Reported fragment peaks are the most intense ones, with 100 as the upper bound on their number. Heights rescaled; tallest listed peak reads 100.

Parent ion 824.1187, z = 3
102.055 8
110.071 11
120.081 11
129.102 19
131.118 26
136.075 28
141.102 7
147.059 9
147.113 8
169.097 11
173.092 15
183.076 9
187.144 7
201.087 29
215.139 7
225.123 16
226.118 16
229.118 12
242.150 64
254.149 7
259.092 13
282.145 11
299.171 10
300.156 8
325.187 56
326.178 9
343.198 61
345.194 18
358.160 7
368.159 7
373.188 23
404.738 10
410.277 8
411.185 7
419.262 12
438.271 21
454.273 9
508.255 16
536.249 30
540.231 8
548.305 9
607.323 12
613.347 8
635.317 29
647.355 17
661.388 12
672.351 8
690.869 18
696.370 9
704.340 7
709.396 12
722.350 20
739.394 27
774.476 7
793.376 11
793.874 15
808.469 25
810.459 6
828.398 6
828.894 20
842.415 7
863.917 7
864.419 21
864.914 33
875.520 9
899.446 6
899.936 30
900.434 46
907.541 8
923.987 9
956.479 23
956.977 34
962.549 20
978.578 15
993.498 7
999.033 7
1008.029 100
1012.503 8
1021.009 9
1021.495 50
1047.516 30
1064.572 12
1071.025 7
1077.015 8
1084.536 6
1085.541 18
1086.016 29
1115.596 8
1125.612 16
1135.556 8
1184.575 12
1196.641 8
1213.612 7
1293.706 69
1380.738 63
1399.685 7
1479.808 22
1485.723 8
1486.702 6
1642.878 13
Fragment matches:
147.11	y1 +K
419.26	y4 +GSK
548.31	y5 +E
661.39	y6 +L
774.48	y7 +L
875.52	y8 +T
962.55	y9 +S
1125.61	y10 +Y
1293.71	y12 +PA
647.36	y12(2+)
1380.74	y13 +S
690.87	y13(2+)
1479.81	y14 +V
1642.88	y15 +Y
923.99	y17(2+) +GF
1008.03	y19(2+) +PA
1064.57	y20(2+) +L
242.15	b2 +LQ
343.20	b3 +T
129.10	y1-H2O
225.12	b2-NH3
325.19	b3-H2O
810.46	b8-H2O
226.12	int. PAG
368.16	int. GFY
373.19	int. PAGF
536.25	int. PAGFY
635.32	int. PAGFYV
102.06	E immonium
120.08	F immonium
136.08	Y immonium
Rank 1: LQTLPAGFYVSPAYSTLLEGSKK (fairly high, 90%)
Modified residues: none
Elemental formula: C115H180N26O34
Precursor mass error: +7.6 ppm
Backbone bonds with an ion: 16 of 22
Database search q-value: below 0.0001
Organism: Akkermansia muciniphila
Measured neutral mass: 2469.334 Da
Residues the ladder does not order: L1-Q2, P5-A6, G7-F8, P12-A13, G20-K22
Likely also present: EAVEELAAAGEWQELNDRFYK, 3+, precursor 823.40. Ions: b2 201.09, b3 300.16, y4 613.35, y6 842.42, y8 1084.54

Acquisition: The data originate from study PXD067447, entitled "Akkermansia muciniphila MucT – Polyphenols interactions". The sample is from Akkermansia muciniphila ATCC BAA-835. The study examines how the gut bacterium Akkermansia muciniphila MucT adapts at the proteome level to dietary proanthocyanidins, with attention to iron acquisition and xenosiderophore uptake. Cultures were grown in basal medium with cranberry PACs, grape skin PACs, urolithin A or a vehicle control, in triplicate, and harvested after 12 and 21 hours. Sample details: strain: MucT (ATCC BAA-835); material: cells; medium: basal medium; treatment: vehicle control; time: 21 h. Protease used: trypsin. These are HCD spectra acquired on Orbitrap Exploris 480.